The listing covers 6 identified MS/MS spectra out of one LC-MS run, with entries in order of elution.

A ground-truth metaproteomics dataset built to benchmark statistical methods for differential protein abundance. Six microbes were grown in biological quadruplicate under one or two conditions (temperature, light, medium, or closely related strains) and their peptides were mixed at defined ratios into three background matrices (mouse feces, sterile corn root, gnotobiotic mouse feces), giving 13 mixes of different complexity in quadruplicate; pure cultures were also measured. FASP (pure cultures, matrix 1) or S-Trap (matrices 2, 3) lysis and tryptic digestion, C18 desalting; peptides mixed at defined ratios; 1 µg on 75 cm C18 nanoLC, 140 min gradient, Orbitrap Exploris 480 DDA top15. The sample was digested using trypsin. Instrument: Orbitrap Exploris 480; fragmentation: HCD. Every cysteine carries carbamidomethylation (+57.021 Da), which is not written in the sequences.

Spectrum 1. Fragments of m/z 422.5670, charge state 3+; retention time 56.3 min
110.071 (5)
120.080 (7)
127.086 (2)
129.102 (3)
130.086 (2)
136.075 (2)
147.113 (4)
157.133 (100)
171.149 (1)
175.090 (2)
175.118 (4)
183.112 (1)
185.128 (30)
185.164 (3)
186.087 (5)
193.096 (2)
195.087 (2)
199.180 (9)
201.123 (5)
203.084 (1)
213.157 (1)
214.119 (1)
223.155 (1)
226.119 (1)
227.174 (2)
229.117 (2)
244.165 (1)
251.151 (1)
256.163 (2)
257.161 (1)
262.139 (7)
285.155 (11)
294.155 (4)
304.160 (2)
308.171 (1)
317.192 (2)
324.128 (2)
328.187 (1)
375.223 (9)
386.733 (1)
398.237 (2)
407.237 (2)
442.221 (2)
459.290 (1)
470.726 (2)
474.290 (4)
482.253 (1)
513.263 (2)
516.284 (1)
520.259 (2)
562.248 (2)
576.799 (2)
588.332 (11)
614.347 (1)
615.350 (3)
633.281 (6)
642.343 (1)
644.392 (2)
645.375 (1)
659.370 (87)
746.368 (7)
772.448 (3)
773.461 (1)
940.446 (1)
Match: LLVGHLAEEER, 0.90
Mods: none; Molecular formula: C55H92N16O18; Intensity explained: 11%; Precursor neutral mass: 1264.679 Da
Assignments: y_1 175.118, y_2 304.160, y_4 562.248, y_5 633.281, y_6 746.368, y_8 940.446, y_8 2+ 470.726, y_9 2+ 520.259, y_10 2+ 576.799, b_2 227.174, a_2 199.180, immonium H 110.071

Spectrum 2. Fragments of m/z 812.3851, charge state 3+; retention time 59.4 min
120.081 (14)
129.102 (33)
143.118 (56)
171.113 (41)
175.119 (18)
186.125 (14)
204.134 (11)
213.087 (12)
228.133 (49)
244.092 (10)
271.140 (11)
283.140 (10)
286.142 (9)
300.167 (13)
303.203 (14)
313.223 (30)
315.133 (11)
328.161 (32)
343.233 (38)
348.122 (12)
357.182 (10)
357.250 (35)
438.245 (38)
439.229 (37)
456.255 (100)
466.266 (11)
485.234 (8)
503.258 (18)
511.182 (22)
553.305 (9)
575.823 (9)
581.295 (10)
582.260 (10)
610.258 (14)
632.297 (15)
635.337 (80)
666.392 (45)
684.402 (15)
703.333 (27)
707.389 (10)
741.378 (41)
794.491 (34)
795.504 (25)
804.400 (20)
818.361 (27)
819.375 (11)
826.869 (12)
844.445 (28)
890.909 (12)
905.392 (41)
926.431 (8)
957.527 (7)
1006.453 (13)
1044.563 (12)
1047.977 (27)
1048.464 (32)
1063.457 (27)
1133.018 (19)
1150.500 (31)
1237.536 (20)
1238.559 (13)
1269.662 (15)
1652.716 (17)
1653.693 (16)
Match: VAGIDQAKPGNFSSGTSDAEAEQR, 0.99
Mods: none; Molecular formula: C100H159N31O40; Intensity explained: 35%; Precursor neutral mass: 2434.133 Da
Assignments: y_1 175.119, y_4 503.258, y_5 632.297, y_6 703.333, y_7 818.361, y_8 905.392, y_9 1006.453, y_10 1063.457, y_11 1150.500, y_12 1237.536, y_16 1652.716, y_16 2+ 826.869, y_17 2+ 890.909, y_18 2+ 926.431, y_20 2+ 1047.977, y_22 2+ 1133.018, b_2 171.113, b_3 228.133, y_12-H2O 2+ 610.258, a_2 143.118, int. GID 286.142, immonium F 120.081

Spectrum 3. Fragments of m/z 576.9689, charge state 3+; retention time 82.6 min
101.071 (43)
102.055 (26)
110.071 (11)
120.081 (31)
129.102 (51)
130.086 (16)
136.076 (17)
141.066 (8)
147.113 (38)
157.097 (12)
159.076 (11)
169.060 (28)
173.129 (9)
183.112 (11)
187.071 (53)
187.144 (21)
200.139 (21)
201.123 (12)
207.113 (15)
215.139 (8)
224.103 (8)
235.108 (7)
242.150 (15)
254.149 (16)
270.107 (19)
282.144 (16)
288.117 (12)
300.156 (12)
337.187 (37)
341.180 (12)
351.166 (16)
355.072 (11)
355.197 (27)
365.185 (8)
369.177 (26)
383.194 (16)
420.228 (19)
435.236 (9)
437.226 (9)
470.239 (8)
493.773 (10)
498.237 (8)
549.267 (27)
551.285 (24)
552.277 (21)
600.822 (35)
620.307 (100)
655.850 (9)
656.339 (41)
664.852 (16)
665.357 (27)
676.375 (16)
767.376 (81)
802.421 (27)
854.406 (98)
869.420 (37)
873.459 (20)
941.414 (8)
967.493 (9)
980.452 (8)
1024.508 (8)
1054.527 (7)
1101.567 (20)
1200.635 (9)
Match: EGTLQVDLAHLNYQK, 0.99
Mods: none; Molecular formula: C76H121N21O25; Intensity explained: 43%; Precursor neutral mass: 1727.885 Da
Assignments: y_1 147.113, y_4 552.277, y_5 665.357, y_6 802.421, y_7 873.459, y_8 2+ 493.773, y_9 1101.567, y_9 2+ 551.285, y_10 1200.635, y_10 2+ 600.822, y_11 2+ 664.852, b_2 187.071, b_3 288.117, y_1-H2O 129.102, y_1-NH3 130.086, y_11-H2O 2+ 655.850, y_11-NH3 2+ 656.339, b_2-H2O 169.060, b_3-H2O 270.107, b_4-H2O 383.194, a_1 102.055, a_2 159.076, immonium Q 101.071, immonium H 110.071, immonium Y 136.076
Likely interfering peptide: EGLSFAECLK, 2+, precursor 577.28. Ions: b_3 300.156, y_3 420.228, y_4 549.267, y_5 620.307, y_6 767.376, y_7 854.406, y_8 967.493, y_9 1024.508

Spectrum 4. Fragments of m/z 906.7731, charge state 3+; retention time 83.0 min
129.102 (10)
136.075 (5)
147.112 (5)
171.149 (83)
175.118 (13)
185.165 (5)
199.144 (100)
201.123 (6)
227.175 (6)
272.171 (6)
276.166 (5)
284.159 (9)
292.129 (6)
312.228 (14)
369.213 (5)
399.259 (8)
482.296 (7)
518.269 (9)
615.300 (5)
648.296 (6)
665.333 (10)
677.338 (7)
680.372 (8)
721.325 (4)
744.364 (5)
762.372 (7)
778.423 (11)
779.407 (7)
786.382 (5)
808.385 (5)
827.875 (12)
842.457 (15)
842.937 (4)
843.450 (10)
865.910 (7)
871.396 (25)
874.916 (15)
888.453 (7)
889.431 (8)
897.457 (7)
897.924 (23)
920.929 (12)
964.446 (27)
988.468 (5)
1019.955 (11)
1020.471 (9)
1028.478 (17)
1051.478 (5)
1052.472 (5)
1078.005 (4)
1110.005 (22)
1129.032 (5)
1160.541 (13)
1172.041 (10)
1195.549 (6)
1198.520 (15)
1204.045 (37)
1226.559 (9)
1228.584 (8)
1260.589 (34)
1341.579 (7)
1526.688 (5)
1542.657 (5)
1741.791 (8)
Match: VVISTYQSVSGAGKDGM(ox)DELFNQTR, 0.99
Mods: oxidation on M17; Molecular formula: C115H184N32O42S; Intensity explained: 72%; Precursor neutral mass: 2717.297 Da
Assignments: y_1 175.118, y_2 276.166, y_4 518.269, y_5 665.333, y_6 778.423, y_10 1226.559, y_11 1341.579, y_13 1526.688, y_15 2+ 827.875, y_16 1741.791, y_16 2+ 871.396, y_17 2+ 920.929, y_18 2+ 964.446, y_19 2+ 1028.478, y_20 2+ 1110.005, y_21 2+ 1160.541, y_22 2+ 1204.045, y_23 2+ 1260.589, b_2 199.144, b_3 312.228, b_4 399.259, y_19-NH3 2+ 1019.955, y_20-CH4SO 2+ 1078.005, y_22-CH4SO 2+ 1172.041, y_22-NH3 2+ 1195.549, y_23-CH4SO 2+ 1228.584, b_5-H2O 482.296, b_14-H2O 2+ 680.372, b_18-NH3 2+ 897.924, a_2 171.149, int. IS 201.123, int. YQ 292.129, immonium Y 136.075

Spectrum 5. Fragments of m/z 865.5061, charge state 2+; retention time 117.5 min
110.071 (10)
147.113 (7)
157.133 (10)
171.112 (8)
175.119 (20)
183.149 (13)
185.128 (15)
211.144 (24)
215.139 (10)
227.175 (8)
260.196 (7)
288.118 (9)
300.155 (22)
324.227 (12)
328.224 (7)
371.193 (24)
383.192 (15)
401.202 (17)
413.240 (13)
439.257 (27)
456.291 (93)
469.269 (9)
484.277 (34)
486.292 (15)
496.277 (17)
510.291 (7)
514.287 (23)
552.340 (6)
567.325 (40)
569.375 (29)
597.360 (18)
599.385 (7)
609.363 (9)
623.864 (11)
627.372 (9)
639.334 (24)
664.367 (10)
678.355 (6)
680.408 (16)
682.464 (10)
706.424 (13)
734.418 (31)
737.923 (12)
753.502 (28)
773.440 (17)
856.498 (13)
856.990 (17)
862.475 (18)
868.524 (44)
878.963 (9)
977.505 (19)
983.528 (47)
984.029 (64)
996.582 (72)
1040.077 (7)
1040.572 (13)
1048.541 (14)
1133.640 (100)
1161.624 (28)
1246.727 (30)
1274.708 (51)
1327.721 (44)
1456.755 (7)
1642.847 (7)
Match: ALADLLHQDAIIPALR, 0.99
Mods: none; Molecular formula: C78H132N22O22; Intensity explained: 66%; Precursor neutral mass: 1728.998 Da
Assignments: y_1 175.119, y_4 456.291, y_5 569.375, y_6 682.464, y_7 753.502, y_8 868.524, y_9 996.582, y_10 1133.640, y_10 2+ 567.325, y_11 1246.727, y_11 2+ 623.864, y_12 2+ 680.408, y_13 2+ 737.923, y_14 2+ 773.440, b_2 185.128, b_4 371.193, b_5 484.277, b_6 597.360, b_7 734.418, b_8 862.475, b_9 977.505, b_10 1048.541, b_11 1161.624, b_12 1274.708, a_2 157.133, a_7 706.424, precursor-H2O 2+ 856.498, precursor-NH3 2+ 856.990, int. IP-CO 183.149, int. IP 211.144, int. LL 227.175, int. IIP 324.227, int. LADL 413.240, immonium H 110.071
Likely interfering peptide: LGETLLPLIDAEPDSAVDKANAVIK, 3+, precursor 864.81. Ions: y_1 147.113, b_2 171.112, y_2 260.196, b_3 300.155, b_4 401.202, b_5 514.287, b_6 627.372, y_13 1327.721, y_14 1456.755

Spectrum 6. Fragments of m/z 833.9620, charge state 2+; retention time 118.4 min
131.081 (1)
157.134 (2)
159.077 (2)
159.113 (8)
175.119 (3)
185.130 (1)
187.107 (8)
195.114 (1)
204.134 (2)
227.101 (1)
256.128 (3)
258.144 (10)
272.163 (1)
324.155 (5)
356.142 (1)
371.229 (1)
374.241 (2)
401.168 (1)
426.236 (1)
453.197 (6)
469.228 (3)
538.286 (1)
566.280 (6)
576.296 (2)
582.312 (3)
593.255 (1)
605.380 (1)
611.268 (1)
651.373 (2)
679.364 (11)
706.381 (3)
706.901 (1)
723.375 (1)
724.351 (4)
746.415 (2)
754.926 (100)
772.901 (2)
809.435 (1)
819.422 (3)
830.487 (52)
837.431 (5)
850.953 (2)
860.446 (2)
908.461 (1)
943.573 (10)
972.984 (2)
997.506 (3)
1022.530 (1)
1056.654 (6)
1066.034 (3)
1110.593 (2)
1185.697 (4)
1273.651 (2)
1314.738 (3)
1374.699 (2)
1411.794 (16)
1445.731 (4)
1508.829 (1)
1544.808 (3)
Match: SAPPEELIPQFGLIR, 0.99
Mods: none; Molecular formula: C77H123N19O22; Intensity explained: 77%; Precursor neutral mass: 1665.909 Da
Assignments: y_1 175.119, y_5 605.380, y_7 830.487, y_8 943.573, y_9 1056.654, y_10 1185.697, y_11 1314.738, y_12 1411.794, y_13 2+ 754.926, b_2 159.077, b_3 256.128, b_6 611.268, b_7 724.351, b_8 837.431, y_13-NH3 2+ 746.415, b_6-H2O 593.255, b_8-H2O 819.422, a_2 131.081, a_8 809.435, int. PP 195.114, int. PE 227.101, int. PPE 324.155, int. PEE 356.142, int. PPEE 453.197, int. PEEL 469.228, int. PPEEL 566.280, int. PEELI 582.312, int. PPEELI 679.364
Likely interfering peptide: SVALSVEDGVVATYIHNAVSDGLGK, 3+, precursor 834.44. Ions: b_2 187.107, y_2 204.134, b_3 258.144, b_4 371.229, y_4 374.241, y_6 576.296, y_9 860.446, y_10 997.506, y_11 1110.593, y_12 1273.651, y_13 1374.699, y_14 1445.731, y_15 1544.808